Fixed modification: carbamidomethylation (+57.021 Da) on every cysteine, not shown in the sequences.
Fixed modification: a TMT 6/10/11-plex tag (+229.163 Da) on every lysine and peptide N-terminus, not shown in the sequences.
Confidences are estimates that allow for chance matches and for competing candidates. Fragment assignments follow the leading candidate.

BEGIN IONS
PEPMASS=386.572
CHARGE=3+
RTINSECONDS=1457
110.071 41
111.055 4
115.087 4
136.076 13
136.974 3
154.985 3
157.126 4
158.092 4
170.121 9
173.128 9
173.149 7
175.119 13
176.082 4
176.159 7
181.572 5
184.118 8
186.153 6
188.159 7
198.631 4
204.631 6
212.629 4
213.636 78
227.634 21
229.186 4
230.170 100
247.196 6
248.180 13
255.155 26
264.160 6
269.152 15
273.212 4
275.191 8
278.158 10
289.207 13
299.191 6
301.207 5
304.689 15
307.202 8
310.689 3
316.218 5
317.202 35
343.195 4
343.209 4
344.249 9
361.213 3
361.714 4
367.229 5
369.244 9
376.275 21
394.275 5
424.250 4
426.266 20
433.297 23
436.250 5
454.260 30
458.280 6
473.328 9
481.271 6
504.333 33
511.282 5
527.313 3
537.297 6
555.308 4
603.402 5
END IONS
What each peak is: {"376.275": "y1", "433.297": "y2", "504.333": "y3", "603.402": "y4", "317.202": "b1", "454.260": "b2", "227.634": "b2 2+", "555.308": "b3", "278.158": "b3 2+", "436.250": "b2-H2O", "537.297": "b3-H2O", "269.152": "b3-H2O 2+", "289.207": "a1", "426.266": "a2", "527.313": "a3", "110.071": "immonium H", "230.170": "intact tag"}
Call: SHTVAGK, high, 98%
Modifications: only the fixed ones | Chemical formula: C45[13C]8H90N12[15N]2O14 | Explained intensity: 50% | Bond coverage: 6 of 6 | Protein match: Zinc transporter ZIP6 (Slc39a6, Q8C145) | Protein positions: 140-146 | Organism: Mus musculus | Residues whose order the peaks leave open: none

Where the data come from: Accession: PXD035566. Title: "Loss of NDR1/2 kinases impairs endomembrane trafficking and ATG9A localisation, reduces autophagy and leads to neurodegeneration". Sample from Mus musculus. Protein digestion was performed with trypsin. Acquired on Orbitrap Eclipse with HCD.